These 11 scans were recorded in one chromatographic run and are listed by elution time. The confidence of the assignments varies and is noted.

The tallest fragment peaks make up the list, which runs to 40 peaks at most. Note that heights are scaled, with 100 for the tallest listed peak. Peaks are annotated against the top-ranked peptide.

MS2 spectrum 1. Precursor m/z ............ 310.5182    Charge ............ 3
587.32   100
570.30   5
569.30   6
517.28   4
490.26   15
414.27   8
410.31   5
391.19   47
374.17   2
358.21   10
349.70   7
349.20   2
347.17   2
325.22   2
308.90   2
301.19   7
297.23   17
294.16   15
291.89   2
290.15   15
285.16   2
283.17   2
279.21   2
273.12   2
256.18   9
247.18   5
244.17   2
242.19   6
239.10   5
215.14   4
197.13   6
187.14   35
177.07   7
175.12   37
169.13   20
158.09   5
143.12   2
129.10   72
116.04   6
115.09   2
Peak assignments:
175.12,y1
290.15,y2
391.19,y3
490.26,y4
587.32,y5
294.16,y5^2
358.21,y6^2
215.14,b2
158.09,y1-17
273.12,y2-17
374.17,y3-17
569.30,y5-18
285.16,y5-18^2
349.20,y6-18^2
349.70,y6-17^2
197.13,b2-18
325.22,b3-18
187.14,a2
242.19,LK internal
Top candidate: TLKPVTDR
Conf.: confident

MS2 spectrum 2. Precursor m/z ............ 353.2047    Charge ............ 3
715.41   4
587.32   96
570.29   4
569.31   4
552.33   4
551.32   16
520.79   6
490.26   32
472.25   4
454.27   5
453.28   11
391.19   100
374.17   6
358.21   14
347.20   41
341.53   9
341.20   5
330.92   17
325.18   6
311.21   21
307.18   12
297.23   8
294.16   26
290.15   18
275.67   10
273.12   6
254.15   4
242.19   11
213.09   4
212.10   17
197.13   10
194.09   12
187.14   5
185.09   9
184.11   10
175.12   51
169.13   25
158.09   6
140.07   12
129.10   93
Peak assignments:
175.12,y1
290.15,y2
391.19,y3
490.26,y4
587.32,y5
294.16,y5^2
715.41,y6
358.21,y6^2
158.09,y1-17
273.12,y2-17
374.17,y3-17
472.25,y4-18
569.31,y5-18
570.29,y5-17
212.10,b2-18
213.09,b2-17
453.28,b4-18
551.32,b5-17
275.67,b5-18^2
347.20,prec-18^3
169.13,PV-28 internal
197.13,PV internal
242.19,LK internal
Top candidate: QTLKPVTDR
Conf.: confident

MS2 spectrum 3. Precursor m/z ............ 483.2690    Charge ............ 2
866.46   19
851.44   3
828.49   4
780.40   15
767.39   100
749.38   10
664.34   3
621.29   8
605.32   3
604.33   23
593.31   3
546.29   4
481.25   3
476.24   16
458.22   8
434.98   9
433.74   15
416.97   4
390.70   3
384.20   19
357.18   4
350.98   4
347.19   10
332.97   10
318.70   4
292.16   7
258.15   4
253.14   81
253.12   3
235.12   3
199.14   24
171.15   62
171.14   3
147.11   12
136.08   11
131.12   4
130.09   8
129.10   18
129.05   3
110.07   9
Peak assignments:
147.11,y1
347.19,y3
476.24,y4
604.33,y5
767.39,y6
384.20,y6^2
866.46,y7
433.74,y7^2
199.14,b2
129.10,y1-18
130.09,y1-17
258.15,y2-18
458.22,y4-18
749.38,y6-18
171.15,a2
292.16,YK internal
136.08,Imm-Y
Top candidate: VVYKEAEK
Conf.: confident

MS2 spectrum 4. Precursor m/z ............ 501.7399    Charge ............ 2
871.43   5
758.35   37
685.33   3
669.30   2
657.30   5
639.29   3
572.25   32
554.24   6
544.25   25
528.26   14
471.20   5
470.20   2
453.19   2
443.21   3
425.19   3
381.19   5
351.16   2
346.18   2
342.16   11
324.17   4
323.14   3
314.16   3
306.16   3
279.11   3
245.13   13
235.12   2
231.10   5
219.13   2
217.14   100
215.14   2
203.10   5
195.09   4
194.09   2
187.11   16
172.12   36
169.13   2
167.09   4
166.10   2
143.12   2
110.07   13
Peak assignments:
187.11,y2
324.17,y3
381.19,y4
528.26,y5
657.30,y6
758.35,y7
871.43,y8
245.13,b2
346.18,b3
306.16,y3-18
639.29,y6-18
217.14,a2
167.09,GH-28 internal
195.09,GH internal
203.10,TE-28 internal
215.14,IT internal
231.10,TE internal
235.12,HP internal
342.16,FGH internal
471.20,EFGH internal
110.07,Imm-H
Top candidate: MITEFGHPA
Conf.: confident

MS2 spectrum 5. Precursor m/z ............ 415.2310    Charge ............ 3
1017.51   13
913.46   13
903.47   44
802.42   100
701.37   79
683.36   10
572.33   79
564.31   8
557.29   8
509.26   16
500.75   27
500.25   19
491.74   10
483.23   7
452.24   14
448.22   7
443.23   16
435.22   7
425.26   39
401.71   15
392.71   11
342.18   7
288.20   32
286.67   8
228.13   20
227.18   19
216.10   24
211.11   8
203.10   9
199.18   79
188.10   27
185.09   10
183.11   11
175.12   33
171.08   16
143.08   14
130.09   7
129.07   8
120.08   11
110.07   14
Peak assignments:
175.12,y1
288.20,y2
425.26,y3
572.33,y4
286.67,y4^2
701.37,y5
802.42,y6
401.71,y6^2
903.47,y7
452.24,y7^2
1017.51,y8
509.26,y8^2
227.18,b2
683.36,y5-18
342.18,y5-18^2
392.71,y6-18^2
443.23,y7-18^2
500.25,y8-18^2
500.75,y8-17^2
557.29,y9-17^2
199.18,a2
185.09,TT-18 internal
188.10,NT-28 internal
203.10,TT internal
216.10,NT internal
228.13,LN internal
110.07,Imm-H
120.08,Imm-F
Top candidate: ILNTTEFHLR
Conf.: confident

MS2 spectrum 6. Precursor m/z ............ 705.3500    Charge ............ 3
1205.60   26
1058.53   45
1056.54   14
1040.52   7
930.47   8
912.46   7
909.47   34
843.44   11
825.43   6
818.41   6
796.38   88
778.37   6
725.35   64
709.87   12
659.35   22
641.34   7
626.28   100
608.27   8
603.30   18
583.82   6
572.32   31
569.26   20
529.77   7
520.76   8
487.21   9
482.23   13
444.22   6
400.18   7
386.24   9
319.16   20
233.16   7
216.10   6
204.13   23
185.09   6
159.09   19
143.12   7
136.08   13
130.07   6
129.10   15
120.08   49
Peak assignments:
204.13,y2
319.16,y3
482.23,y4
569.26,y5
626.28,y6
725.35,y7
796.38,y8
909.47,y9
1056.54,y10
386.24,b4
572.32,b5
659.35,b6
843.44,b8
930.47,b9
1058.53,b10
529.77,b10^2
1205.60,b11
603.30,b11^2
129.10,y1-18
608.27,y6-18
778.37,y8-18
641.34,b6-18
825.43,b8-18
912.46,b9-18
1040.52,b10-18
520.76,b10-18^2
185.09,SP internal
216.10,SQ internal
400.18,PSSQ internal
444.22,SVAW internal
120.08,Imm-F
136.08,Imm-Y
159.09,Imm-W
Top candidate: KSVAWSPSSQFLAVGSYDGK
Conf.: fairly confident

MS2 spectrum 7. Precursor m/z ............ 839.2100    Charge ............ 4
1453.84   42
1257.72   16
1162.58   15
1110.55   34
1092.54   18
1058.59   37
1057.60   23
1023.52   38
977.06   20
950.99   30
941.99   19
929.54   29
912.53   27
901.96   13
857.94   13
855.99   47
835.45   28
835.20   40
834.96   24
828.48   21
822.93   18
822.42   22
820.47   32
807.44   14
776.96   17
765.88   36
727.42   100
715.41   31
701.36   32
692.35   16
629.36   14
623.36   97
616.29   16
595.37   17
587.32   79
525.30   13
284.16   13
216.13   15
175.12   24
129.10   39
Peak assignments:
175.12,y1
587.32,y5
715.41,y6
929.54,y8
1057.60,y9
1257.72,y11
629.36,y11^2
1453.84,y13
727.42,y13^2
776.96,y14^2
820.47,y15^2
855.99,y16^2
912.53,y17^2
977.06,y18^2
1058.59,y19^2
623.36,b7
807.44,b9
1023.52,b11
1110.55,b12
701.36,b14^2
765.88,b15^2
822.42,b16^2
857.94,b17^2
950.99,b19^2
1092.54,b12-18
692.35,b14-18^2
941.99,b19-18^2
216.13,SK internal
284.16,SVP internal
525.30,PVSLQ internal
616.29,PSSESK internal
Top candidate: RAGAGPLPSSESKYEIASVPVSLQTLKPVTDR
Conf.: confident

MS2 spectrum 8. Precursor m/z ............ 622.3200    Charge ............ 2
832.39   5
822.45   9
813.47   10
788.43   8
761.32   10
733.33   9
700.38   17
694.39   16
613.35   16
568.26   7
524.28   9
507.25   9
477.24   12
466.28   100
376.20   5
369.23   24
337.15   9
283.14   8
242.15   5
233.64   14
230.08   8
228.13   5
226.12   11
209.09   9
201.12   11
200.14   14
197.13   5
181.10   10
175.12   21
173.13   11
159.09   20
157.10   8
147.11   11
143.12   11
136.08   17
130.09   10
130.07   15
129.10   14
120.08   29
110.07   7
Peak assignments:
175.12,y1
369.23,y3
466.28,y4
613.35,y5
700.38,y6
813.47,y7
507.25,y9-17^2
173.13,LS-28 internal
201.12,LS internal
120.08,Imm-F
Top candidate: (carb)-GLGC(cam)LSFPPPR
Conf.: fairly confident

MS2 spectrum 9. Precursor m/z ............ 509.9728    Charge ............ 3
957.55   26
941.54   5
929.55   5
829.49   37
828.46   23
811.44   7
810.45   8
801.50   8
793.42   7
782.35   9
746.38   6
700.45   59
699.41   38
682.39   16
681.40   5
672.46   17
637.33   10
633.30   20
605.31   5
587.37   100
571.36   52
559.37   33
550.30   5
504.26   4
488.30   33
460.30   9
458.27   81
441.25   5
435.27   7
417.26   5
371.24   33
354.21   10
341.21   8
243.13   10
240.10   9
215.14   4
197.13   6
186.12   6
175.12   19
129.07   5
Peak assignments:
175.12,y1
371.24,y3
186.12,y3^2
458.27,y4
571.36,y5
699.41,y6
828.46,y7
941.54,y8
417.26,b3
488.30,b4
587.37,b5
700.45,b6
829.49,b7
957.55,b8
354.21,y3-17
441.25,y4-17
681.40,y6-18
682.39,y6-17
341.21,y6-18^2
810.45,y7-18
460.30,a4
559.37,a5
672.46,a6
801.50,a7
929.55,a8
197.13,PV internal
215.14,LE-28 internal
243.13,LE internal
Top candidate: RLFAVLEQLSPVR
Conf.: confident

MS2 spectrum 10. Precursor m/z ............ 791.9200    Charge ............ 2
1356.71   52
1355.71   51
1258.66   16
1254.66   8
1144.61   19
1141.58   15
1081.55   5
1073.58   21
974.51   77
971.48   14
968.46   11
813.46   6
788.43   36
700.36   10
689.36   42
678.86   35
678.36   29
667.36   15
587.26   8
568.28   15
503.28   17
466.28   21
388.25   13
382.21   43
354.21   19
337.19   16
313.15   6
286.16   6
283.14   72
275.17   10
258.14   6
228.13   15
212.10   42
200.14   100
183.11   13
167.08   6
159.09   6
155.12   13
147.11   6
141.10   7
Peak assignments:
147.11,y1
275.17,y2
388.25,y3
503.28,y4
689.36,y5
788.43,y6
974.51,y7
1073.58,y8
1144.61,y9
1258.66,y10
1355.71,y11
678.36,y11^2
228.13,b2
200.14,a2
212.10,PN internal
283.14,PNA internal
286.16,VW internal
382.21,PNAV internal
568.28,PNAVW internal
587.26,WVWD internal
667.36,PNAVWV internal
159.09,Imm-W
678.86,y11^2 13C
1356.71,y11 13C
Top candidate: NIPNAVWVWDIQK
Conf.: confident

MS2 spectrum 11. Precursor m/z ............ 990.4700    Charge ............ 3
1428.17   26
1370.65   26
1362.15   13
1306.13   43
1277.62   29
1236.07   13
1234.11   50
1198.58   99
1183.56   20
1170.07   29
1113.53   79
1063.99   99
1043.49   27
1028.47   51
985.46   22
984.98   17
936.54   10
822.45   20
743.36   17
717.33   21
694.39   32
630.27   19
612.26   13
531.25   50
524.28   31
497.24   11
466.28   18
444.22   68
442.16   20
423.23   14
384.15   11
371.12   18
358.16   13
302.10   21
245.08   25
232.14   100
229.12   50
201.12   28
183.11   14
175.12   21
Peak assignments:
985.46,y16^2
229.12,b2
358.16,b3
630.27,b7
743.36,b8
1362.15,y25-18^2
612.26,b7-18
201.12,a2
Top candidate: IDEGSAGLVASC(cam)WSPDGRHILNTTEFH
Conf.: tentative

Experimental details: The sample under study is from Homo sapiens. The method of fragmentation was HCD.